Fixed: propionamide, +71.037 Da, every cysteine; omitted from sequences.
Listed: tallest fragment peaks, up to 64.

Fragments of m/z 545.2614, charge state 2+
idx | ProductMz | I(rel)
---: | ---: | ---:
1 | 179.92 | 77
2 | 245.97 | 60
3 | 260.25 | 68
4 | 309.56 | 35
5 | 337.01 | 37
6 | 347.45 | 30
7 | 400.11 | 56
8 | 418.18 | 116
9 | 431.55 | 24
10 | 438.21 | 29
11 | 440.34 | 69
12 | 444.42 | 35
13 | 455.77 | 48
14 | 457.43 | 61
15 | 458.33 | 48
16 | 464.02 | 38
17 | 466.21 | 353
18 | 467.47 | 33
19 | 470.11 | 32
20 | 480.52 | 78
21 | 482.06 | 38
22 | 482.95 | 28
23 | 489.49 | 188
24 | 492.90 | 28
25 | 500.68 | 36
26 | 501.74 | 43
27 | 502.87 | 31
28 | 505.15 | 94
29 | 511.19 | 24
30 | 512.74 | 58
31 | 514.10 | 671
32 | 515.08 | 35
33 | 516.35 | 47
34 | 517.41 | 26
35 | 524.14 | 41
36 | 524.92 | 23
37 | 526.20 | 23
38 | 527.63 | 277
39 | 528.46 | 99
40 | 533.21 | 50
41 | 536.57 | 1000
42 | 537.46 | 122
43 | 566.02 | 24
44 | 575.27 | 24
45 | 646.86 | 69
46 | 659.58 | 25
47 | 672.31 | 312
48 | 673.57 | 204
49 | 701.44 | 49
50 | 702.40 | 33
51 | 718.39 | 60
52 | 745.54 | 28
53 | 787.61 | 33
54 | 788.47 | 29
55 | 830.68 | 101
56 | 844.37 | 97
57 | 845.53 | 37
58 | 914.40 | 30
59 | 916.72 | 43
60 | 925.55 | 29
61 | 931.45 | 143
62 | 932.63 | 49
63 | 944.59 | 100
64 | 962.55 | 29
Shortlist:
1. SASGDPETVAR (prob. 0.99)
Modified residues: none | Theoretical neutral mass: 1088.5098 Da | Bonds covered: 4 of 10 | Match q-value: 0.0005 | Species: Eubacterium maltosivorans
What each peak is: 536.57 precursor-H2O++, 466.21 y9++, 672.31 y6, 931.45 y9, 418.18 b5, 844.37 y8 or b9, 400.11 b5-H2O, 932.63 y9 13C, 501.74 y10++, 914.40 y9-NH3, 575.27 y5

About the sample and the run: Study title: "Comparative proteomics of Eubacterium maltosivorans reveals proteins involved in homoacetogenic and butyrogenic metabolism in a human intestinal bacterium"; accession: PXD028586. Sample organism: Eubacterium maltosivorans. Eubacterium maltosivorans, a human intestinal acetogen, was grown on lactate plus acetate, on H2/CO2, or on glucose to find proteins involved in lactate use and in the Wood-Ljungdahl pathway. Cell proteomes from each growth condition (three biological replicates each) were compared. Experimental condition: material: cells; time: late exponential phase. Cleavage enzyme: trypsin. The mass spectrometer used was LTQ Orbitrap, with CID as the fragmentation method. The fragment scans are low resolution (about ±0.5 m/z).